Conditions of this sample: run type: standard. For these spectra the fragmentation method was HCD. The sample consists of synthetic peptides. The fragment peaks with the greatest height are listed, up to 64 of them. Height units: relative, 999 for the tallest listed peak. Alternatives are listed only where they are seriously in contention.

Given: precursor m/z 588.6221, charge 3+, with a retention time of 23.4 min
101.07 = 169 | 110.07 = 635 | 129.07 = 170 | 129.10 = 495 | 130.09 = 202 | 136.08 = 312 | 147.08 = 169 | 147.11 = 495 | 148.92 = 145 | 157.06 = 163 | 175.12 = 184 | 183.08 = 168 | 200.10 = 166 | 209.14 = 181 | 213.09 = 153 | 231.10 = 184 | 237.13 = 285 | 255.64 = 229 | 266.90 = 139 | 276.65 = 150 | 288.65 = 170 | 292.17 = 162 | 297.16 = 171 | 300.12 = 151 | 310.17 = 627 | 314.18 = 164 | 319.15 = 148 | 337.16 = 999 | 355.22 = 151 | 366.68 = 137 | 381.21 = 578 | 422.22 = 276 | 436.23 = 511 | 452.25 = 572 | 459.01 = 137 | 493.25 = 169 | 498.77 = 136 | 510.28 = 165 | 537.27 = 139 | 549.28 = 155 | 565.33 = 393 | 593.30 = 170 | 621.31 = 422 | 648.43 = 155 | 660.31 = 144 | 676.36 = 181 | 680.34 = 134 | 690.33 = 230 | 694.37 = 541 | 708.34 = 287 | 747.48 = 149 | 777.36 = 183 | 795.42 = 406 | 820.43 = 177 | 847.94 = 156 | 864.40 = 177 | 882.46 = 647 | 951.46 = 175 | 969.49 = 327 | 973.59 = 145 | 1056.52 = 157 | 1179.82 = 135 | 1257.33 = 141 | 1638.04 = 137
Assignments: {"147.11": "y1", "310.17": "y2", "381.21": "y3", "452.25": "y4", "565.33": "y5", "694.37": "y6", "795.42": "y7", "882.46": "y8", "969.49": "y9", "1056.52": "y10", "200.10": "b2", "337.16": "b3", "436.23": "b4", "493.25": "b5", "621.31": "b6", "708.34": "b7", "129.10": "y1-H2O", "130.09": "y1-NH3", "292.17": "y2-H2O", "676.36": "y6-H2O", "951.46": "y9-H2O", "183.08": "b2-NH3", "319.15": "b3-H2O", "690.33": "b7-H2O", "777.36": "b8-H2O", "864.40": "b9-H2O", "209.14": "internal HV-CO", "213.09": "internal TE-H2O", "231.10": "internal TE", "237.13": "internal HV", "422.22": "internal QHVG", "101.07": "imm. Q", "110.07": "imm. H", "136.08": "imm. Y"}
Ranked matches:
  AQHVGQSSSSTELAAYK 0.99
Chemical formula: C74H118N22O28; Share of listed intensity explained: 71%; Bonds covered: 15 of 16; Precursor neutral mass: 1762.844 Da; Order taken from the database: A1-Q2